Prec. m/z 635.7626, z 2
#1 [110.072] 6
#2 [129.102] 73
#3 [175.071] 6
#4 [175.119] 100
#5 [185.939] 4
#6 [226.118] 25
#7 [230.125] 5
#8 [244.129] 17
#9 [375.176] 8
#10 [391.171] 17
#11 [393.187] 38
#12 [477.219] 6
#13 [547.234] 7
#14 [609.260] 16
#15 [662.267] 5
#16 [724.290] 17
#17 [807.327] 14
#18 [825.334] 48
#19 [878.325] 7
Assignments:
m/z 175.119: y1 +R
m/z 393.187: y2 +W[+31.9898]
m/z 609.260: y4 +TD
m/z 724.290: y5 +D
m/z 825.334: y6 +T
m/z 477.219: y7^2 +K
m/z 547.234: b5
m/z 662.267: b6 +D
m/z 375.176: y2-18
m/z 807.327: y6-18
m/z 175.071: a2
m/z 244.129: DK internal
Assignment: DSDKTDTDW[+31.9898]R
Conf.: strong, 90%
Modifications: dioxidation on W9
Calculated monoisotopic mass: 1269.5109 Da
Backbone bonds with an ion: 6 of 9
Species: Homo sapiens
Observed mass: 1269.511 Da
Order taken from the database: D1-D3, T7-D8

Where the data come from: The sample analysed here came from Homo sapiens. Conditions of this sample: strain: HEK293T; material: cells (anti-FLAG immunoprecipitate); treatment: empty vector control; time: 48 h after transfection; extract: glycine eluate, trypsin digest. Peptides were produced with trypsin as the protease. The measurements used Q Exactive as the mass spectrometer and HCD for fragmentation.